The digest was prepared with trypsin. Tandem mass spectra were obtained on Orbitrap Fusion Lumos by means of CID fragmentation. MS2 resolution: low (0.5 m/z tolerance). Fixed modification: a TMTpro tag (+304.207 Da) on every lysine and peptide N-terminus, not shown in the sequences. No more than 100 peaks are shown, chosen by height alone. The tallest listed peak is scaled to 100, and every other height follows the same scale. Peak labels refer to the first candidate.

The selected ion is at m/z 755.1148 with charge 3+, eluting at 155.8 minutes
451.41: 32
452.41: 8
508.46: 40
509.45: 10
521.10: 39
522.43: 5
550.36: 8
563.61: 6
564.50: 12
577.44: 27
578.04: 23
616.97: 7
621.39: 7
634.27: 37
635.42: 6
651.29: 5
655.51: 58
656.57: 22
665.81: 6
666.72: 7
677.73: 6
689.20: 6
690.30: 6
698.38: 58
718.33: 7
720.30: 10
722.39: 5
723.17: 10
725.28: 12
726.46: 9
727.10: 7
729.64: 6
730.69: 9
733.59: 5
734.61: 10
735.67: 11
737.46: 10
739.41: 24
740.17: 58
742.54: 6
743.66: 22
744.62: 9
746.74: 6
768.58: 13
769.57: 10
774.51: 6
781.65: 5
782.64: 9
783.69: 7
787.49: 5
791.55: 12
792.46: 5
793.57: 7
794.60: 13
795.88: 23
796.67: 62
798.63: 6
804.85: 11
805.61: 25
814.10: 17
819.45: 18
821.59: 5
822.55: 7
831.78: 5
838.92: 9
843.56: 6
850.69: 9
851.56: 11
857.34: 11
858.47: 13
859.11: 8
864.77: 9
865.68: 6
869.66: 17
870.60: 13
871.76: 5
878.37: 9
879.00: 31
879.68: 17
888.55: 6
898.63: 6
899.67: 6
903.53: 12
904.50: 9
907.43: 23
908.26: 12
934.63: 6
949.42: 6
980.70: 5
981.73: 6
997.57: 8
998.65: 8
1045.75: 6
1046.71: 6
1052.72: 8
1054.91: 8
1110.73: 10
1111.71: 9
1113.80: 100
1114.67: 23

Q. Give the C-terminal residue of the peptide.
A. K = lysine.

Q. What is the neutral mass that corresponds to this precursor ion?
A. From (m/z − 1.00728) × 3 we get 2262.323 Da.

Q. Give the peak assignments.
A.
y1 +K 451.41
y2 +G 508.46
y3 +F 655.51
y4 +L 768.58
y5 +T 869.66
y6 +Q 997.57
y7 +L 1110.73
y12^2+ 850.69
b3 +TAS 564.50
b5 +PL 774.51
b6 +E 903.53
b7^2+ +H 521.10
b8^2+ +I 577.44
b9^2+ +L 634.27
b10^2+ +Q 698.38
b13^2+ +TLF 879.00
y6-NH3 980.70
y1 isotope 452.41
y2 isotope 509.45
y3 isotope 656.57

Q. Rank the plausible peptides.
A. TASPLEHILQTLFGK
Confidence in the match: 0.99

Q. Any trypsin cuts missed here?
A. It has none.

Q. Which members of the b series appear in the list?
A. b3, b5, b6, b7, b8, b9, b10 and b13.